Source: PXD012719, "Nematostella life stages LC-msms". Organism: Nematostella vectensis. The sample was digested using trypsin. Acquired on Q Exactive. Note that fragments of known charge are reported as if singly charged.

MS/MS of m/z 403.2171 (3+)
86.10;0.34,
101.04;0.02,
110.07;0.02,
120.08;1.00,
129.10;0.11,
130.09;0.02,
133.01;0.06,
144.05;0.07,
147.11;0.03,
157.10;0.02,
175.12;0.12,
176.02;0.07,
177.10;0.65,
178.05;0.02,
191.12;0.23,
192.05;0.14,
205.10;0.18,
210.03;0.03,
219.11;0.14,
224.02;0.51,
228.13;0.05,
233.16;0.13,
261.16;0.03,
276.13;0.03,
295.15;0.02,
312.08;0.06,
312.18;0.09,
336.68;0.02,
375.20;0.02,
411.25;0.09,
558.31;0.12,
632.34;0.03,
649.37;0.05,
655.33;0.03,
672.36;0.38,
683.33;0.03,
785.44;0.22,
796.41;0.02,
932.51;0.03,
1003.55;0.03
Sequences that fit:
1) GFAFINFVHR (99%)
Mods: none
Theoretical neutral mass: 1206.6298 Da
Precursor mass error: -0.3 ppm
Cleavages seen: 8 of 9
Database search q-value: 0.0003
Protein: Eukaryotic translation initiation factor 3 subunit G (v1g171563, A7SKE9)
Location: 254-263
Fragment annotation: 86.10 [Imm-L/I], 110.07 [Imm-H], 120.08 [Imm-F], 175.12 [y1], 177.10 [a2], 191.12 [int FA-CO], 205.10 [b2], 219.11 [int FA], 228.13 [int IN], 233.16 [int FI-CO], 261.16 [int FI], 276.13 [b3], 295.15 [y2-NH3], 312.18 [y2], 336.68 [y5^2], 375.20 [int FIN], 411.25 [y3], 558.31 [y4], 655.33 [y5-NH3], 672.36 [y5], 785.44 [y6], 932.51 [y7], 1003.55 [y8]